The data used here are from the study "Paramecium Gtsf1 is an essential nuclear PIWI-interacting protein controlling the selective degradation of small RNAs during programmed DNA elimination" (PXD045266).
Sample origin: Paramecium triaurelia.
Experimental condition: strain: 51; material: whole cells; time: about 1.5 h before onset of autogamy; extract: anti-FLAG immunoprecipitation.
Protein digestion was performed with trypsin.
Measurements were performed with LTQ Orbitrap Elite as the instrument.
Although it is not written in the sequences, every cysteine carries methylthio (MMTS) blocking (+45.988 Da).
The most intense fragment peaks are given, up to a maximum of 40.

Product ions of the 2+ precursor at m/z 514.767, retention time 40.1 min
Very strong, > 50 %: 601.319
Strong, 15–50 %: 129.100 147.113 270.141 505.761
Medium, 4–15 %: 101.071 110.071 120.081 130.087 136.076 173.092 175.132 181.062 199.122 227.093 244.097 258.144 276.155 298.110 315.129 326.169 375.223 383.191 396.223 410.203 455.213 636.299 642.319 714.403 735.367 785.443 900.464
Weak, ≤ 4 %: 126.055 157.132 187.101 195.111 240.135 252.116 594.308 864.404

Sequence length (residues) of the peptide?
Length: 9 residues.

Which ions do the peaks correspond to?
y1	147.113
y2	276.155
y3	375.223
y5	601.319
y6	714.403
y7	785.443
y8	900.464
b3	315.129
y1-17	130.087
y2-18	258.144
b4-18	410.203
b6-18	636.299
b7-18	735.367
b8-18	864.404
a1	101.071
precursor-18^2	505.761
int PEV	326.169
int PEVE	455.213

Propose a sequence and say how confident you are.
#1 QDALPEVEK 99%

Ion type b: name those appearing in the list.
b3.

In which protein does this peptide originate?
Uncharacterized protein (POCTA_138.1.T0150358, A0A8S1SXG9, Paramecium octaurelia), residues 1950 to 1958; number of other genes with the same peptide: 1.

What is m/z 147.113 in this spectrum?
What appears at m/z 147.113 is y1, namely the last residue (K), charge 1+.